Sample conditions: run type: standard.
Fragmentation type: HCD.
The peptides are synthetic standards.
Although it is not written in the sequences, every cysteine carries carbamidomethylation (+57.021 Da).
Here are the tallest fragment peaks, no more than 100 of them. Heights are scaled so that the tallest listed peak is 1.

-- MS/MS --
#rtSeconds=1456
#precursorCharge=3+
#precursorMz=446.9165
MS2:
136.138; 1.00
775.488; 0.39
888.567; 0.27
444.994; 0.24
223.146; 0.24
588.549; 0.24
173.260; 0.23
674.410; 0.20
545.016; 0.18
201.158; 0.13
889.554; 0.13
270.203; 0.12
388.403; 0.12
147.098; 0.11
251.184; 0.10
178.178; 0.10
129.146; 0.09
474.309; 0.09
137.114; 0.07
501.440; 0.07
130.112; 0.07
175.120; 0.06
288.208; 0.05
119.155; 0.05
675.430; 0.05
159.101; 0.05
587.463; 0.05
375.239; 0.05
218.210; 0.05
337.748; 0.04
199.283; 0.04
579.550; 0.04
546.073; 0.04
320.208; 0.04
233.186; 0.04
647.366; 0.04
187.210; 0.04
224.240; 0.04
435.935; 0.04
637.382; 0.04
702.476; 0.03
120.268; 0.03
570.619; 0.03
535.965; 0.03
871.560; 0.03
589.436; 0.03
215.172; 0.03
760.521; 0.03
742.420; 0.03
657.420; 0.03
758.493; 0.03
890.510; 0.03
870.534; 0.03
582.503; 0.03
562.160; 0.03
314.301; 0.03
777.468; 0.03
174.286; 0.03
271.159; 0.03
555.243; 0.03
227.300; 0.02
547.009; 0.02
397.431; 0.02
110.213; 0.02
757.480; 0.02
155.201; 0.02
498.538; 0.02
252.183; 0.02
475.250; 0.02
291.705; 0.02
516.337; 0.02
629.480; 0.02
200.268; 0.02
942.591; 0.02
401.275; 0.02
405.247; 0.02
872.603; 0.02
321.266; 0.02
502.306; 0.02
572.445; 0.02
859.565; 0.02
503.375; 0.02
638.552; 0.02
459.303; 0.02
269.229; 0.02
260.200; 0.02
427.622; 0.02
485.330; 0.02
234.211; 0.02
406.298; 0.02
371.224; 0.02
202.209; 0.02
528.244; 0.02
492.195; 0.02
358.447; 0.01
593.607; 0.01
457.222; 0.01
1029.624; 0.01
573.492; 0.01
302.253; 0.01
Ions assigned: none made
Possible identities:
1) YSSILTSNRVAK (tentative)
Measured neutral mass: 1337.728 Da